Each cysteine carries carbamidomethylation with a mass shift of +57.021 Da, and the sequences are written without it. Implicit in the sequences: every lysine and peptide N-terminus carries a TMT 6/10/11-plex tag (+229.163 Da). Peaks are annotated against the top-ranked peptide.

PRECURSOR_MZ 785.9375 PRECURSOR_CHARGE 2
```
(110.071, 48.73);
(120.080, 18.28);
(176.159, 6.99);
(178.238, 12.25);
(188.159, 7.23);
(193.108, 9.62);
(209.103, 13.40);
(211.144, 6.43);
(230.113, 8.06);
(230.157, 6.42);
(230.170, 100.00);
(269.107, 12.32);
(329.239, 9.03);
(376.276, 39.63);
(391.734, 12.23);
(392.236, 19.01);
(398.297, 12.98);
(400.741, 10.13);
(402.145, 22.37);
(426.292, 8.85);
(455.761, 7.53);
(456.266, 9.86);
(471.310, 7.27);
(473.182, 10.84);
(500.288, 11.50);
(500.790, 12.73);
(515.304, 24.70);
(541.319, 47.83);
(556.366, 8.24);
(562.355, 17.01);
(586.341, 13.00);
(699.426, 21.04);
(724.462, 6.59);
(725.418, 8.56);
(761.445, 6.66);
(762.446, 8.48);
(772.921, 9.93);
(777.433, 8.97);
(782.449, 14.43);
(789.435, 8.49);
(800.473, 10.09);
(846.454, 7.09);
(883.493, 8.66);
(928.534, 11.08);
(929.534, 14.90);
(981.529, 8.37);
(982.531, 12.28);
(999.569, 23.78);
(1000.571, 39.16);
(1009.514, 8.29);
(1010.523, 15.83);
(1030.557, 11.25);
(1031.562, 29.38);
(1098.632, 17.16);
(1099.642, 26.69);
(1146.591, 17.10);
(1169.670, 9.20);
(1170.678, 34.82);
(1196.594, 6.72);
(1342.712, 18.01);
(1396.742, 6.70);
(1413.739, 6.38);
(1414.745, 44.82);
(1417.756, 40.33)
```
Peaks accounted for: 376.28 = y_1+ +K, 562.36 = y_2+ +W, 725.42 = y_3+ +Y, 883.49 = y_5+ +TG, 1030.56 = y_6+ +F, 426.29 = b_2+ +PV, 541.32 = b_3+ +D, 789.44 = b_5+ +FT, 846.45 = b_6+ +G, 1009.51 = b_7+ +Y, 398.30 = a_2+, 761.45 = a_5+, 981.53 = a_7+, 120.08 = Imm-F, 230.17 = intact tag
Call: PVDFTGYWK
Match probability: 99%
Chemical formula: C71[13C]8H113N13[15N]2O18 | Monoisotopic mass: 1569.8597 Da | Precursor mass error: +0.5 ppm | Intensity explained: 29% | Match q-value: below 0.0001 | Protein match: Cytosolic fatty-acid binding proteins domain-containing protein (RBP1, A0ABI7XRT8) | Protein positions: 2-10 | Taxon: Felis catus | Measured neutral mass: 1569.860 Da | Order not fixed by the main ion series: P1-V2

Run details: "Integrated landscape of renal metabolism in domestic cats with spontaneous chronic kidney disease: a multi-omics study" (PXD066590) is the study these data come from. Sample origin: Felis catus. Sample conditions: material: kidney medulla. Proteins were subjected to digestion with trypsin. Data acquired on Orbitrap Fusion Lumos.